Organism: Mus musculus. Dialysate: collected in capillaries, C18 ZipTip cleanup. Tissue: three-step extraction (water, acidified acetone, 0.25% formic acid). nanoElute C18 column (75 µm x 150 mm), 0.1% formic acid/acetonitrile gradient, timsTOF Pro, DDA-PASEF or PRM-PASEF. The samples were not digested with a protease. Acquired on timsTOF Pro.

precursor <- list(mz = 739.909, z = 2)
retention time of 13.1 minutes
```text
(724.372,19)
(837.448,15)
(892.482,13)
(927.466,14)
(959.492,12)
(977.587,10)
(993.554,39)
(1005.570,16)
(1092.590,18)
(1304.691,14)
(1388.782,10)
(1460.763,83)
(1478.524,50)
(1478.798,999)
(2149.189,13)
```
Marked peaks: 724.372: y6+, 837.448: y7+, 993.554: y8+, 1005.570: b9+, 1304.691: b12+, 977.587: a9+, 1478.798: parent+
Assignment: GLLSDRLHISPDR
Posterior probability: 0.90
PTMs: none; Theoretical neutral mass: 1477.8001 Da; Bond coverage: 5 of 12; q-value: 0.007; Protein match: Macrophage migration inhibitory factor (Mif, P34884); Location: 82-94; Order not fixed by the main ion series: G1-D5, H8-I9, S10-D12